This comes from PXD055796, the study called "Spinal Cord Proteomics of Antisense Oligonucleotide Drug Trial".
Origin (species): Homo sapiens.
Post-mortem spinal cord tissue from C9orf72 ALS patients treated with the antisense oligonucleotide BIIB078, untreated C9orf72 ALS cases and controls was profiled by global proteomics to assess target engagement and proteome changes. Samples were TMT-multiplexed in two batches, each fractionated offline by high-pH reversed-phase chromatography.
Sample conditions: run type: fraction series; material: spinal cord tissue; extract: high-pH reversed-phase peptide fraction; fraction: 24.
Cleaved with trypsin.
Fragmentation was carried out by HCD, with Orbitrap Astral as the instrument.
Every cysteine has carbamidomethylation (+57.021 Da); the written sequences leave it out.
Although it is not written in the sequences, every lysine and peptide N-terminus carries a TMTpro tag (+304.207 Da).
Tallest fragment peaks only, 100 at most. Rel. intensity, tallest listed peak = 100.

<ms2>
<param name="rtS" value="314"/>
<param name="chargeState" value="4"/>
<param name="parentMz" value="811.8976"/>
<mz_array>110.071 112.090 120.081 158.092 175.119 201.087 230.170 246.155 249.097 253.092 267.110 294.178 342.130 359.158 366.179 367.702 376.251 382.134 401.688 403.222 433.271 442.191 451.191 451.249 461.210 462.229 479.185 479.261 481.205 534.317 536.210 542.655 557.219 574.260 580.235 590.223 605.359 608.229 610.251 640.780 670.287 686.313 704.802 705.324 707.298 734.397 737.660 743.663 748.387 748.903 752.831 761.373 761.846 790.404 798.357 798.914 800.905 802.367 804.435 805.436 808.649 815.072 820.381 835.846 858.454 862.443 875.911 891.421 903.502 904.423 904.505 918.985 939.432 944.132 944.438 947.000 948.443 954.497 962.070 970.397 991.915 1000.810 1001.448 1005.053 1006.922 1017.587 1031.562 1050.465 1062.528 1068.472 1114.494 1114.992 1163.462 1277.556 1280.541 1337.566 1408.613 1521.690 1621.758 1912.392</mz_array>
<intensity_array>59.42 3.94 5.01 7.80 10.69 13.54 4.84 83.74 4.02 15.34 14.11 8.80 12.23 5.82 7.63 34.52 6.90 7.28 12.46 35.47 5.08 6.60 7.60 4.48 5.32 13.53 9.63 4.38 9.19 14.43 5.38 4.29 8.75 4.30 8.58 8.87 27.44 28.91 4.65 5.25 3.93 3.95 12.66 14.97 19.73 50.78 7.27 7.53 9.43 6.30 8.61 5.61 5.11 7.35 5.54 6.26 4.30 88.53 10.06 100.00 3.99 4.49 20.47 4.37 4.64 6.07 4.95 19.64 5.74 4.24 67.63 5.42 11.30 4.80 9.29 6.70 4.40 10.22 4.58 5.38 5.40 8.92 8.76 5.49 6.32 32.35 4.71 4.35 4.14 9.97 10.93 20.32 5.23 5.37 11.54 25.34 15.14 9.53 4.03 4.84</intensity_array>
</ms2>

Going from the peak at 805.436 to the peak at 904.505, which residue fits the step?
Peak-to-peak difference 99.069; matches valine (V), residue mass 99.068.

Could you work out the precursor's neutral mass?
Neutral mass: 3243.561 Da; formula: (m/z − 1.00728) × 4.

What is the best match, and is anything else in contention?
AGTAEAVIPEN[Deamidated]HEVLAGPDEHPQDTDAR
Match confidence: highly likely, 95%
Runners-up: none close

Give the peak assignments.
175.119 is y1; 246.155 is y2; 462.229 is y4; 705.324 is y6; 802.367 is y7; 401.688 is y7++; 939.432 is y8; 1068.472 is y9; 1280.541 is y11; 640.780 is y11++; 1337.566 is y12; 1408.613 is y13; 704.802 is y13++; 1521.690 is y14; 1001.448 is y18++; 1114.494 is y20++; 904.423 is y25+++; 376.251 is b1; 433.271 is b2; 534.317 is b3; 605.359 is b4; 734.397 is b5; 805.436 is b6; 904.505 is b7; 1017.587 is b8; 748.387 is b12++; 862.443 is b14++; 918.985 is b15++; 954.497 is b16++; 815.072 is b21+++; 158.092 is y1-NH3; 461.210 is y8-H2O++; 1050.465 is y9-H2O; 752.831 is y14-NH3++; 201.087 is int AE; 249.097 is int HE-H2O; 253.092 is int N[Deamidated]H; 267.110 is int HE; 342.130 is int PEN[Deamidated]; 359.158 is int GTAE; 366.179 is int HEV; 382.134 is int EN[Deamidated]H; 442.191 is int PQDT; 479.185 is int PEN[Deamidated]H; 479.261 is int HEVL; 481.205 is int N[Deamidated]HEV; 557.219 is int PQDTD; 608.229 is int PEN[Deamidated]HE; 707.298 is int PEN[Deamidated]HEV; 110.071 is Imm-H; 1114.992 is y20++ M+1